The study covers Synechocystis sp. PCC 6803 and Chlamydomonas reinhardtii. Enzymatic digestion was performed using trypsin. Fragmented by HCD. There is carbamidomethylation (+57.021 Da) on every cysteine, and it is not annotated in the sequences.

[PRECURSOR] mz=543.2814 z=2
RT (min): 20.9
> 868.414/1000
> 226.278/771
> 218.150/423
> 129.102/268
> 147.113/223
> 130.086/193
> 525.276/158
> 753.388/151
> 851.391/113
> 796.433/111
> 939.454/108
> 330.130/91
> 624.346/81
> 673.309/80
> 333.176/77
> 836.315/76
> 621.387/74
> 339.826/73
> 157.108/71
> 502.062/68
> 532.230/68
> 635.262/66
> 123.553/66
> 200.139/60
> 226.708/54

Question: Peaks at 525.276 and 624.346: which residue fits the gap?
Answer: Difference 99.070, in line with valine (V) (residue mass 99.068).

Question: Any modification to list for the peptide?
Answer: None to report.

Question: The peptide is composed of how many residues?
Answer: Peptide length = 10 residues.

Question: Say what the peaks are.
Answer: [(147.113, "y1 +K"), (218.150, "y2 +A"), (333.176, "y3 +D"), (525.276, "b5"), (624.346, "b6 +V"), (753.388, "b7 +E"), (868.414, "b8 +D"), (939.454, "b9 +A"), (129.102, "y1-H2O"), (130.086, "y1-NH3"), (200.139, "y2-H2O"), (673.309, "y6-NH3"), (851.391, "b8-NH3")]

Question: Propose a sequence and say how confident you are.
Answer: RPAAEVEDAK
Assignment confidence: very high, 99%

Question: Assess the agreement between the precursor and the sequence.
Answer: The calculated value is m/z 543.2829, and the resulting error is -2.8 ppm.

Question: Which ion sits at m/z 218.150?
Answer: m/z 218.150 is identified as y2, representing the last 2 residues (AK), charge 1+.

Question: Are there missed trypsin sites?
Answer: None were missed.

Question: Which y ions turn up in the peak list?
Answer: y1, y2 and y3.